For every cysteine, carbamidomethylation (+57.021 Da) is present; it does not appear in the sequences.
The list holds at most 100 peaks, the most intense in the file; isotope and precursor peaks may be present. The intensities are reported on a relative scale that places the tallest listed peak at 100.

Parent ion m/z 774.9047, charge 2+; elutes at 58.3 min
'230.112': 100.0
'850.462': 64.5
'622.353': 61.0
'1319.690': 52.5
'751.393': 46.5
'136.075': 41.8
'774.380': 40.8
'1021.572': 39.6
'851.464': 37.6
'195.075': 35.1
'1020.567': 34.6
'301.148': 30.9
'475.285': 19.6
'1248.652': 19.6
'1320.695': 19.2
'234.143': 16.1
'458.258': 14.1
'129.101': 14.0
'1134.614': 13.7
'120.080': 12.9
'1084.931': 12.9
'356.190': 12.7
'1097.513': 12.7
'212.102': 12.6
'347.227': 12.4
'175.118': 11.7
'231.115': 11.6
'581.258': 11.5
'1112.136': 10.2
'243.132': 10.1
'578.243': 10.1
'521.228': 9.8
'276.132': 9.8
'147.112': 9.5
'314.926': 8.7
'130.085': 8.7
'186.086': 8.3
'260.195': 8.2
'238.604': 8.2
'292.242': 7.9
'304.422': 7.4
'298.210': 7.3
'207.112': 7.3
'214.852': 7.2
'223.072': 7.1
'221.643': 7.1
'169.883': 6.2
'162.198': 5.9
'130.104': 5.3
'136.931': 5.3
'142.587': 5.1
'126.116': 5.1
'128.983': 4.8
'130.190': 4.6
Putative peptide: TQANNGIVEFQLSK
Conf.: 0.99
Molecular formula: C67H109N19O23
Calculated monoisotopic mass: 1547.7944 Da
Precursor error: +0.3 ppm
Matched intensity: 66%
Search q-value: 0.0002
From protein: ERAD-associated E3 ubiquitin-protein ligase component HRD3 (HRD3, Q05787)
Stretches of unproven order: T1-Q2, G6-I7
Peaks accounted for:
y1 147.112
y2 234.143
y3 347.227
y4 475.285
y5 622.353
y6 751.393
y7 850.462
y9 1020.567
y10 1134.614
y11 1248.652
y12 1319.690
b2 230.112
b3 301.148
y1-H2O 129.101
y1-NH3 130.085
y4-NH3 458.258
b2-H2O 212.102
internal-AN 186.086
internal-FQ 276.132
immonium F 120.080
b2 M+1 231.115
y7 M+1 851.464
y9 M+1 1021.572
y12 M+1 1320.695

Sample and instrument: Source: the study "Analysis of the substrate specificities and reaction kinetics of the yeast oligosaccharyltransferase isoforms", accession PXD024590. The analysed material came from Saccharomyces cerevisiae. Conditions of this sample: strain: BY4742 derivative; material: purified oligosaccharyltransferase complex; genotype: OST3 complex only (ost6 deletion, OST3 overexpression, OST4-1D4 tag); extract: tryptic peptides, EndoH deglycosylated. Protease used: trypsin. Measured on Q Exactive (HCD).